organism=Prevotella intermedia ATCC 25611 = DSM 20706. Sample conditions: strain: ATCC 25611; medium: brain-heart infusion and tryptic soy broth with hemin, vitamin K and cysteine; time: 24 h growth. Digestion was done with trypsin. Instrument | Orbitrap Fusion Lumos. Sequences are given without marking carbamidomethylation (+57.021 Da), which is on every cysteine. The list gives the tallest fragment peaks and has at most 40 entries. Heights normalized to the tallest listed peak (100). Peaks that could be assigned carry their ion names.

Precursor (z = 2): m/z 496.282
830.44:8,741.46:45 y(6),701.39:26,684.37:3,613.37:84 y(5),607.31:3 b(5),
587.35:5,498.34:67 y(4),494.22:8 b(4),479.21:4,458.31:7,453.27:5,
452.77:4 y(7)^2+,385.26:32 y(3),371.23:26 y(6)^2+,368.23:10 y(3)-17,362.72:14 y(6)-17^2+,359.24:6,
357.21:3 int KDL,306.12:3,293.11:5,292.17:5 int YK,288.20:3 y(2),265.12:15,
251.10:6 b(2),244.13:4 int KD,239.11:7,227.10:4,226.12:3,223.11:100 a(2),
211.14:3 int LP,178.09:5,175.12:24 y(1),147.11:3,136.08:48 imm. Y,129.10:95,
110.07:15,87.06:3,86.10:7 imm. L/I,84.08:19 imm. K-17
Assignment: SYKDLPLR (99%)
Mods: none; Formula: C45H74N12O13; Monoisotopic mass: 990.5498 Da; Intensity explained: 70%; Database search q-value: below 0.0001; Protein match: Threonine--tRNA ligase (thrS, A0A0S3UHV0); Protein positions: 352-359; Taxon: Prevotella intermedia; Order taken from the database: none
Probable second peptide in the scan: YENEVALR, 2+, precursor 497.25. Ions: b(2) = 293.11, y(3) = 359.24, y(4) = 458.31, y(5) = 587.35, y(6) = 701.39, y(7) = 830.44